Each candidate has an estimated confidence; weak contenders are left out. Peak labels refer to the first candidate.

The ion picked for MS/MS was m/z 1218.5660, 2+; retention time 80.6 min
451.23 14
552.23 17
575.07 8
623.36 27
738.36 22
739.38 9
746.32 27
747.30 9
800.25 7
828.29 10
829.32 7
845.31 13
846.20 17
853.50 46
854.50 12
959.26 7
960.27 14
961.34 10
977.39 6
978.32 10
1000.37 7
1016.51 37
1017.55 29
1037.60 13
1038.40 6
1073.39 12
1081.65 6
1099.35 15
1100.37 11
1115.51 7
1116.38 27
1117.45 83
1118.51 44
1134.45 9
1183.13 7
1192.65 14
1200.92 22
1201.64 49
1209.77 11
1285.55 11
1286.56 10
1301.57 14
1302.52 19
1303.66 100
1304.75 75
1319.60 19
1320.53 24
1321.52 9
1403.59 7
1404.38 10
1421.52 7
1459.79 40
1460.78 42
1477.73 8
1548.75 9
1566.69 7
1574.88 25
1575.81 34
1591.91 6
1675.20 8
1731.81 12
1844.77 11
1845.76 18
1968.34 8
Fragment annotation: 1303.66 (y8); 1117.45 (y7); 1304.75 (y8 13C); 853.50 (y5); 1118.51 (y7 13C); 1460.78 (y10 13C); 1459.79 (y10); 1016.51 (y6); 1017.55 (y6 13C); 746.32 (b7-NH3); 623.36 (y3); 1116.38 (b11-NH3); 1574.88 (y11); 738.36 (y4); 1319.60 (b12); 1302.52 (b12-NH3); 552.23 (y2); 451.23 (y1); 960.27 (b9-NH3); 1301.57 (b12-H2O); 845.31 (b8-NH3); 1037.60 (y16 2+); 1073.39 (y17 2+); 854.50 (y5 13C); 1844.77 (y14); 1209.77 (p-H2O 2+); 1285.55 (y8-H2O); 961.34 (b9-NH3 13C); 1286.56 (y8-H2O 13C); 747.30 (b7-NH3 13C); 739.38 (y4 13C); 575.07 (b5-NH3); 1403.59 (b13-NH3); 1115.51 (b11-H2O); 1566.69 (b14-NH3); 959.26 (b9-H2O); 977.39 (b9)
Peptide: QYANDNGVDGVWTYDDATK(tmtpro), 0.99
Modifications: a TMTpro tag on K19; Elemental formula: C100[13C]7H155N25[15N]2O38; Precursor mass error: -1.1 ppm; Organism: Streptococcus sp.; Neutral mass: 2435.117 Da; Order not fixed by the main ion series: Q1-Y2, N4-D5, N6-V8, G10-V11

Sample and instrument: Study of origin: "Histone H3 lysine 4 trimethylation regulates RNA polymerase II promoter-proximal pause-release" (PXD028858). The sample originates from Mus musculus. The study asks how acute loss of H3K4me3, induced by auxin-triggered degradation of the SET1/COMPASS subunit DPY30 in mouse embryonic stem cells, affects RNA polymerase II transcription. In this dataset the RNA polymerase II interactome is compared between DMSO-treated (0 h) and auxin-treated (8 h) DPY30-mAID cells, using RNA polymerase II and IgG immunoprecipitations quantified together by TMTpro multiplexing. Cell lysates immunoprecipitated with anti-RNAPII (8WG16) or IgG, on-bead trypsin/LysC digestion, TMTpro labelling, pooled, high-pH reversed-phase fractionation into 4 fractions plus unfractionated; nanoAcquity LC on Orbitrap Fusion Lumos. The digestion used trypsin. For these measurements the instrument was Orbitrap Fusion Lumos and fragmentation was done by CID. Expect fragment mass errors of up to 0.5 m/z.